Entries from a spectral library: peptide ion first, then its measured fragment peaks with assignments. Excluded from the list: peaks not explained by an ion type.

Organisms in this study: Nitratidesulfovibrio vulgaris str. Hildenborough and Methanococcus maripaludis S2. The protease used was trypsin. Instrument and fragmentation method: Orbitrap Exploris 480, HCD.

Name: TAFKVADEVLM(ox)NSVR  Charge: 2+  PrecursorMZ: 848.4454
104.053 185 imm. M
120.081 663 imm. F
173.093 209 b2
175.120 361 y1
276.171 409 int. FK
547.325 457 b5
688.868 219 y12++
733.395 194 b7
735.379 261 y6
762.403 311 y13++
816.443 472 y7-H2O
839.440 388 precursor-H2O++
963.507 309 y8
1078.527 336 y9
1085.560 480 y10-CH4SO
1149.558 999 y10
1248.625 718 y11
Posterior probability: 99%

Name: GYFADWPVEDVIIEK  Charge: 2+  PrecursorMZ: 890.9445
120.081 624 imm. F
129.102 310 y1-H2O
136.076 193 imm. Y
147.113 167 y1
159.091 86 imm. W
193.098 184 a2
215.140 113 int. IE-CO
219.114 69 int. FA
221.093 172 b2
243.135 87 int. IE
276.158 67 y2
334.141 257 int. FAD
368.162 321 b3
389.241 159 y3
441.198 150 int. PVED
502.325 145 y4
521.297 61 y9++
540.268 223 int. PVEDV
554.225 109 b5
653.355 232 int. PVEDVI
740.304 106 b6
845.474 88 y7
944.529 80 y8
1041.585 999 y9
1227.669 210 y10
1342.690 153 y11
1413.746 65 y12
1414.739 104 y12 M+1
Posterior probability: 99%

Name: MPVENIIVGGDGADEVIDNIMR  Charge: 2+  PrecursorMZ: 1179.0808
175.120 64 y1
326.172 134 int. PVE
328.170 153 b3
357.178 66 int. ENI
440.215 130 int. PVEN
457.213 150 b4
533.288 247 y4
553.301 225 int. PVENI
571.254 270 b5
648.313 103 y5
656.345 245 a6
666.387 140 int. PVENII
684.340 518 b6
761.399 90 y6
769.428 65 a7
780.401 97 b7-NH3
797.425 255 b7
860.472 56 y7
879.473 57 b8-NH3
896.496 150 b8
989.511 142 y8
1104.542 73 y9
1170.083 54 precursor-H2O++
1232.598 274 y11
1404.646 217 y13
1461.669 999 y14
1560.738 609 y15
1673.824 411 y16
1786.911 54 y17
1900.956 61 y18
Posterior probability: 99%

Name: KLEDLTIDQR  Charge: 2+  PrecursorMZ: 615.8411
101.071 48 imm. Q
101.108 62 a1
175.120 141 y1
242.188 83 b2
286.151 59 y2-NH3
303.179 999 y2
371.232 67 b3
418.206 117 y3
486.255 92 b4
531.293 67 y4
599.344 68 b5
606.835 51 precursor-H2O++
607.329 133 precursor-NH3++
632.339 210 y5
745.425 261 y6
860.452 300 y7
928.503 259 b8
989.495 719 y8
1102.578 478 y9
Posterior probability: 99%

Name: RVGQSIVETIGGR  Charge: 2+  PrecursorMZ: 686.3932
112.087 33 imm. R-NH3
157.110 49 y1-H2O
158.093 45 y1-NH3
175.120 122 y1
272.136 78 y3-NH3
503.294 126 y5
641.383 37 b6
677.389 225 precursor-H2O++
677.879 999 precursor-NH3++
731.407 40 y7
740.443 48 b7
869.488 154 b8
970.546 75 b9
1083.616 79 b10
1116.600 71 y11
1140.632 36 b11
1197.661 87 b12
1215.675 115 y12
Posterior probability: 99%